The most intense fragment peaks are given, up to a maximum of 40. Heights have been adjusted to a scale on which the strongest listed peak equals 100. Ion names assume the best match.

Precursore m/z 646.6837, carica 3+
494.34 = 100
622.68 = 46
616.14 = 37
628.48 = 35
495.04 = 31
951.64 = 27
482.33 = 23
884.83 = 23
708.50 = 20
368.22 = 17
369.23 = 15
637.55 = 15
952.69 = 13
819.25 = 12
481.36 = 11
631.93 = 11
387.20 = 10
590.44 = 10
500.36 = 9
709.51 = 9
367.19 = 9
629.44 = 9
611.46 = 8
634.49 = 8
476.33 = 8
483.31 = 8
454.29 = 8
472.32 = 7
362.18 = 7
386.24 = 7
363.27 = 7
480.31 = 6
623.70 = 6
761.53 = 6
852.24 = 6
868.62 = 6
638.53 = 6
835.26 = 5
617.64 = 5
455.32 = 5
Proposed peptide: unassigned

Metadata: Sample species: Mus musculus. Sample conditions: strain: 4T1; material: extracellular vesicles; treatment: paclitaxel; time: 72 h; medium: EV-depleted medium with 5% FBS. The peptides were measured on LTQ Orbitrap Elite. Low-resolution MS/MS; allow 0.5 m/z on fragment masses.